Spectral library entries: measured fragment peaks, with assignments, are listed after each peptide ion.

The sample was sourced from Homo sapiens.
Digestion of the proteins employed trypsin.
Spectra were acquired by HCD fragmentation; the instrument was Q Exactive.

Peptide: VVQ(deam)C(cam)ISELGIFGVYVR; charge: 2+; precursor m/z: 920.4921
129.07 = 10
129.10 = 14
130.07 = 10
133.04 = 8 imm. C(cam)
136.08 = 50 imm. Y
147.08 = 7
159.09 = 32
167.08 = 9
171.15 = 29 a2
173.13 = 14 int(IS-CO)
175.12 = 36 y1
184.11 = 7
199.14 = 31 b2
199.18 = 7
201.12 = 14 int(IS)
212.10 = 30
215.14 = 7
229.12 = 9 int(VQ(deam))
240.10 = 9
246.13 = 14 int(C(cam)I-CO)
272.07 = 8
274.12 = 8 int(C(cam)I)
274.19 = 8 y2
288.20 = 7
290.08 = 16 int(Q(deam)C(cam))
293.11 = 14
298.14 = 10
312.16 = 8
323.14 = 7
328.19 = 15 b3
375.17 = 10
385.15 = 9
389.15 = 12 int(VQ(deam)C(cam))
397.21 = 16
403.16 = 9 int(Q(deam)C(cam)I)
411.22 = 7
421.17 = 8
435.27 = 9
437.25 = 23 y3
488.22 = 12 b4
593.34 = 23 y5
598.34 = 17
679.35 = 10
709.34 = 10
726.40 = 19
734.38 = 10
740.41 = 41 y6
853.50 = 13 y7
859.45 = 10
896.50 = 36
910.52 = 94 y8
912.50 = 7
983.53 = 50
985.53 = 8
1023.60 = 49 y9
1146.60 = 31
1152.65 = 27 y10
1239.68 = 100 y11
1260.64 = 12
1340.67 = 14
1352.76 = 24 y12
1357.69 = 44
1512.79 = 17 y13
1641.83 = 11 y14
Confidence: 0.99

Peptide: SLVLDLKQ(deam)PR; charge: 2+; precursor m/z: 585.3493
127.09 = 9
129.10 = 49
155.12 = 3
159.11 = 6
173.13 = 14 a2
175.12 = 4 y1
183.11 = 6 b2-H2O
185.17 = 11
187.11 = 11
187.14 = 10
200.14 = 5
201.12 = 22 b2
213.09 = 9
213.16 = 6
231.10 = 2
233.11 = 15
237.16 = 2
242.19 = 4
257.16 = 10
268.17 = 7
282.18 = 55 b3-H2O
283.14 = 4
285.19 = 10
300.17 = 3
300.19 = 26 b3
312.16 = 5
325.19 = 4
330.17 = 100
341.18 = 3
359.20 = 4
370.70 = 5 y6-NH3++
384.26 = 4
385.26 = 7
385.28 = 5 a4
396.22 = 5
411.24 = 10
413.27 = 6 b4
414.26 = 5
427.24 = 5 y7-NH3++
428.26 = 4
435.76 = 5 y7++
436.26 = 9
454.27 = 2
458.26 = 19
463.79 = 5
469.24 = 10
493.28 = 3
498.34 = 6
505.31 = 6
507.30 = 4
524.32 = 4
529.30 = 5
541.35 = 4
563.85 = 13
597.33 = 5
714.42 = 28
740.39 = 21 y6-NH3
757.42 = 10 y6
827.50 = 16
853.48 = 11 y7-NH3
870.51 = 9 y7
926.57 = 3
969.56 = 3
1039.58 = 4
Confidence: 0.90

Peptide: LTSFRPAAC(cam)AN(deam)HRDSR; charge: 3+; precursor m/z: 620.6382
132.29 = 1
157.13 = 4
169.13 = 1
175.12 = 4 y1
187.14 = 3 a2
197.13 = 1 b2-H2O
203.10 = 5
215.14 = 2 b2
245.12 = 2 y2-NH3
262.15 = 46 y2
277.14 = 1
284.16 = 1 b3-H2O
294.17 = 2 b5-H2O++
305.66 = 2
318.65 = 1
326.67 = 2 y5-H2O++
327.16 = 6 y5-NH3++
335.67 = 100 y5++
337.21 = 2
370.18 = 2
377.18 = 4 y3
384.18 = 1 y6-H2O++
384.68 = 1 y6-NH3++
393.19 = 3 y6++
409.20 = 16 int(N(deam)HR)
514.24 = 3
516.25 = 1 y4-NH3
586.23 = 2 int(PAAC(cam)AN(deam))
605.34 = 3 b5
606.63 = 1
608.63 = 1
608.96 = 2
614.63 = 17 p-H2O+++
628.29 = 6 y11++
653.31 = 2 y5-NH3
670.34 = 2 y5
671.83 = 2
672.32 = 2
736.34 = 1
736.85 = 2
742.37 = 1 b13++
763.88 = 1
764.38 = 2
772.88 = 1
773.37 = 2
790.87 = 5 b14-H2O++
791.87 = 2
793.37 = 1
799.88 = 15 b14++
805.87 = 1
814.87 = 3 y14-NH3++
837.40 = 2
843.89 = 1
852.40 = 2
856.39 = 1
865.40 = 3 y15-NH3++
1047.54 = 1 a10
1075.54 = 1 b10
1093.56 = 3
1118.58 = 4
1146.54 = 1
1172.55 = 1 b11-H2O
1173.55 = 1 b11-H2O isotope
1190.56 = 45 b11
Confidence: 0.99